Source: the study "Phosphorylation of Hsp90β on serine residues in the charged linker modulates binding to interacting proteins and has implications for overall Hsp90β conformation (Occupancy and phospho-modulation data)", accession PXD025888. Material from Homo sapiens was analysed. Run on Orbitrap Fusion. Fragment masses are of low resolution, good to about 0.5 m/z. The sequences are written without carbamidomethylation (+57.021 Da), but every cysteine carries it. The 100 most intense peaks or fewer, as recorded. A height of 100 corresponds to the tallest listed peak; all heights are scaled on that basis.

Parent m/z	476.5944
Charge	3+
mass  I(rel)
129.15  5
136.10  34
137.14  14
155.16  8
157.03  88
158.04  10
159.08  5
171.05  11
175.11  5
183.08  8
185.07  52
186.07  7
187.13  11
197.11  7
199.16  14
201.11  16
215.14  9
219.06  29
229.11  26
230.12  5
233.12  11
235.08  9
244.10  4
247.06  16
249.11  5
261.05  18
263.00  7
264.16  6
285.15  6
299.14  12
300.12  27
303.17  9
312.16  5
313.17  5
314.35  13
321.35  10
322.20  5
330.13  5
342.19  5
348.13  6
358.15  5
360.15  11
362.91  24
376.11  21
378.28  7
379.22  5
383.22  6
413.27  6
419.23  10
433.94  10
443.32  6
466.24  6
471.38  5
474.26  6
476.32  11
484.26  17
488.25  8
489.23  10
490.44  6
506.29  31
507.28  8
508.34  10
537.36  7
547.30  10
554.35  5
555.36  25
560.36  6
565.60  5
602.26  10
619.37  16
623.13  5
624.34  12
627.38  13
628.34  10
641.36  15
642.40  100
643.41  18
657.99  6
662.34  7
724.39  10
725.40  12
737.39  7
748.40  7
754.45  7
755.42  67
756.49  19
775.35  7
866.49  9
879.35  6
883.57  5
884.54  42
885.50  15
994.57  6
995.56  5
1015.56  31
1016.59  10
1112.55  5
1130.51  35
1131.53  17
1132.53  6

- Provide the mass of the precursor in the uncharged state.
  1426.761 Da; that is (m/z − 1.00728) times 3.

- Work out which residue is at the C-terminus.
  Lysine (K).

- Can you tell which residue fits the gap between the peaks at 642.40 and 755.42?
  The separation is 113.02, consistent with leucine or isoleucine (L/I) at residue mass 113.08.

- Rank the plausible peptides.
  1. LALDMEISAYR(+10.01)K(+8.01) 99%

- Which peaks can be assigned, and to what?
  136.10 is Imm-Y, 155.16 is y1, 157.03 is a2, 185.07 is b2, 321.35 is y2, 378.28 is y6 2+, 413.27 is b4, 466.24 is y3-H2O, 484.26 is y3, 508.34 is y8 2+, 537.36 is y4-H2O, 554.35 is b10 2+, 555.36 is y4, 624.34 is y5-H2O, 642.40 is y5, 643.41 is y5 13C, 657.99 is y11 2+, 737.39 is y6-H2O, 755.42 is y6, 756.49 is y6 13C, 866.49 is y7-H2O, 884.54 is y7, 885.50 is y7 13C, 1015.56 is y8, 1016.59 is y8 13C, 1112.55 is y9-H2O, 1130.51 is y9, 1131.53 is y9 13C

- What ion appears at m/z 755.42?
  m/z 755.42 is identified as y6, representing the last 6 residues (ISAYRK), charge 1+.

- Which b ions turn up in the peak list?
  b2, b4 and b10.